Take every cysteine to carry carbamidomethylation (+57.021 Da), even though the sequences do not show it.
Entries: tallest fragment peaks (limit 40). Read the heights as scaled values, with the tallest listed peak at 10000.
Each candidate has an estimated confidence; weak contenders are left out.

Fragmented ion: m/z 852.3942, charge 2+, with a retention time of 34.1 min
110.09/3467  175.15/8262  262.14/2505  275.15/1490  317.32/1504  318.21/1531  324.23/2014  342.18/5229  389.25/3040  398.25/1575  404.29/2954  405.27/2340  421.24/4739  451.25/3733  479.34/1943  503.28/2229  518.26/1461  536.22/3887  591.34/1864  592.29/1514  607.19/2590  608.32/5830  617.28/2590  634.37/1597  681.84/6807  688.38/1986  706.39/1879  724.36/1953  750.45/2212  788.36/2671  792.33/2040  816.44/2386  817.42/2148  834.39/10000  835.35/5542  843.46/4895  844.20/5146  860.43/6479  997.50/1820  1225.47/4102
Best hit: FGHHGGNHPVKDMDR
Posterior probability: 0.99
Next best: n/a
Mods: none | Calculated monoisotopic mass: 1702.7747 Da | Error: -0.5 ppm | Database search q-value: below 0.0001 | Precursor neutral mass: 1702.774 Da | Residues whose order the peaks leave open: F1-G2, G5-N7, P9-D12, M13-D14
Ions assigned:
m/z 110.09: imm(H)
m/z 175.15: y1
m/z 324.23: b3-18
m/z 342.18: b3
m/z 421.24: y3
m/z 451.25: a4
m/z 479.34: b4
m/z 518.26: b5-18
m/z 536.22: y4 or b5
m/z 681.84: y12^2
m/z 750.45: y13^2
m/z 843.46: p-18^2
m/z 860.43: y7
m/z 997.50: y8
m/z 1225.47: y11

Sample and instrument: Species of origin: Salmonella phage SPN3US. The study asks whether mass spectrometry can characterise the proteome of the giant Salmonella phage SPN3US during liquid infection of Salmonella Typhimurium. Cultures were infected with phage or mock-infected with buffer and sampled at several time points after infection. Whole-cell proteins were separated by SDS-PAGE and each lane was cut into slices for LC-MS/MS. For digestion, trypsin was used. The peptides were measured on Orbitrap Fusion Lumos. MS2 resolution: low (0.5 m/z tolerance).